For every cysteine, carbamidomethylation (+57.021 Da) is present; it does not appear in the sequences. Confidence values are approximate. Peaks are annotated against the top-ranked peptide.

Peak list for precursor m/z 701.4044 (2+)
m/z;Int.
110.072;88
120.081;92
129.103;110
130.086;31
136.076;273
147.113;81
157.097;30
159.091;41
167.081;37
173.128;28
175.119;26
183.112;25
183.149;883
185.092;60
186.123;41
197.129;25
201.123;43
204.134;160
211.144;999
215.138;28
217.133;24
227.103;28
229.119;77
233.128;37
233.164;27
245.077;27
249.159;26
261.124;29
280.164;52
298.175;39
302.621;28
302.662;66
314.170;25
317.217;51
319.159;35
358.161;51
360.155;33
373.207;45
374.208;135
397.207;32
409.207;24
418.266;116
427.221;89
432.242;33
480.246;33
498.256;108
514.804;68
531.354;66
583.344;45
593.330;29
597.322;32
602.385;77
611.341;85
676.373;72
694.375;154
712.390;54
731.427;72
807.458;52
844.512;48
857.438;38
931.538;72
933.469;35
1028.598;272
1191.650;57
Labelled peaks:
y1-H2O	129.103
y1-NH3	130.086
Y immonium	136.076
y1	147.113
int. PS-CO	157.097
int. PS-H2O	167.081
int. SL-CO	173.128
int. SL-H2O	183.112
a2	183.149
int. PS	185.092
y2-H2O	186.123
int. LT-H2O	197.129
int. SL	201.123
y2	204.134
b2	211.144
int. LT	215.138
int. YP-CO	233.128
int. YP	261.124
int. PSL-H2O	280.164
int. PSL	298.175
int. LEA	314.170
y3	317.217
b3	374.208
y4	418.266
int. PSLE	427.221
int. PSLEA	498.256
y10^2	514.804
y5	531.354
y6	602.385
int. PSLEAL	611.341
y7	731.427
y8	844.512
y9	931.538
y10	1028.598
y11	1191.650
Peptide: PLYPSLEALTIGK, probability 0.99
Molecular formula: C66H108N14O19
Theoretical neutral mass: 1400.7915 Da
Bond coverage: 11 of 12
From protein: Syndecan binding protein syntenin (EmuJ_000453900, A0A068Y2H8)
Location: 2-14
Species: Echinococcus multilocularis
Order not fixed by the main ion series: P1-L2

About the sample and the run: This one is from Echinococcus multilocularis. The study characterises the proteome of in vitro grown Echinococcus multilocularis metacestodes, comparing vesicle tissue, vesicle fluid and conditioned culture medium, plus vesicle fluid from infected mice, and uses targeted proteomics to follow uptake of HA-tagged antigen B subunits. Sample details: material: metacestode vesicle tissue; method: nanoLC C18, Q Exactive, data-dependent label-free. Enzyme used for proteolysis: trypsin. Note that fragmentation was by HCD.